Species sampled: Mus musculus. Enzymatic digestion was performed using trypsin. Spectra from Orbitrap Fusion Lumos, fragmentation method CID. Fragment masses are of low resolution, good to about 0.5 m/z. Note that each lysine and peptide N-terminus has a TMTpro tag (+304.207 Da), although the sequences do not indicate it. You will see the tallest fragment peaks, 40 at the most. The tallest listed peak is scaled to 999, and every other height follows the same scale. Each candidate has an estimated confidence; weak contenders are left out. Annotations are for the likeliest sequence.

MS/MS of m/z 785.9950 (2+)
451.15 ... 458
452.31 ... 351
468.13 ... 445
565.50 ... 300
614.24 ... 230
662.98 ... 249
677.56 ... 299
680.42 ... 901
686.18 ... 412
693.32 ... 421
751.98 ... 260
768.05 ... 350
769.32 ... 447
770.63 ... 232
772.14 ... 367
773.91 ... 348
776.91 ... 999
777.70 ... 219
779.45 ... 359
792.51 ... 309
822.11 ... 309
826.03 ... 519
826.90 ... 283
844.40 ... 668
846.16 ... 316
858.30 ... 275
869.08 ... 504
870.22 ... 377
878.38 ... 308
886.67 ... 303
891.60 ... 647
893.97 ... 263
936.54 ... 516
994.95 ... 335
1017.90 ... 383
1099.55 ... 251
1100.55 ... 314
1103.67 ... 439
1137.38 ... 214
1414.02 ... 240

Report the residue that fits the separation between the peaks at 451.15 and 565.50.
A gap of 114.35 fits asparagine (N), residue mass 114.04.

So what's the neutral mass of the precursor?
Result 1569.975 Da; calc: (m/z − 1.00728) × 2.

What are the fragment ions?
{"451.15": "y1", "565.50": "y2", "693.32": "y3", "792.51": "y4", "891.60": "y5", "1103.67": "y7", "468.13": "b1", "680.42": "b3", "779.45": "b4", "878.38": "b5", "776.91": "parent-H2O++"}

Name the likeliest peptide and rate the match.
YIVVVQNK (confidence 99%)

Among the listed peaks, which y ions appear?
y1, y2, y3, y4, y5 and y7.

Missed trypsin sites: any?
Zero missed sites.

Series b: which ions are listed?
b1, b3, b4 and b5.